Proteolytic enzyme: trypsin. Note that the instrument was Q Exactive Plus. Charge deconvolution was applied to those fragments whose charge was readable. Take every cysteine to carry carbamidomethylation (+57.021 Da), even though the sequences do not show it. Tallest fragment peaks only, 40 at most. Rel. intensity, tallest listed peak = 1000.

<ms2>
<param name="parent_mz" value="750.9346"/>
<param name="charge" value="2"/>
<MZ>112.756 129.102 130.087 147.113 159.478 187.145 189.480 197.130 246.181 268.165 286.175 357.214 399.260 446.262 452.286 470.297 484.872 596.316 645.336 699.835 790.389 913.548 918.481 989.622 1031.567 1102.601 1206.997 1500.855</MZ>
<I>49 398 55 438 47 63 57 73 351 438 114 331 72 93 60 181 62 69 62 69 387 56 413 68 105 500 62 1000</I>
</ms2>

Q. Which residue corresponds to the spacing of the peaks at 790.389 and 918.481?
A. The gap equals 128.092 and corresponds to lysine (K), which has a residue mass of 128.095.

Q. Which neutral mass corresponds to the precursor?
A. Result 1499.855 Da; calc: (m/z − 1.00728) × 2.

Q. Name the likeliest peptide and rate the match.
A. ITAIAIKGATDAEVK [99%]

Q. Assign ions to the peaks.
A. 129.102 (y1-18); 130.087 (y1-17); 147.113 (y1); 187.145 (a2); 197.130 (b2-18); 246.181 (y2); 268.165 (b3-18); 286.175 (b3); 357.214 (y3-18); 399.260 (b4); 446.262 (y4); 452.286 (b5-18); 470.297 (b5); 790.389 (y8); 918.481 (y9); 1031.567 (y10); 1102.601 (y11); 1500.855 (prec)

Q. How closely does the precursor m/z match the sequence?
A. Using the theoretical m/z of 750.9352, one obtains an error of -0.8 ppm.

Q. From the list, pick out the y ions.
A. y1, y2, y4, y8, y9, y10 and y11.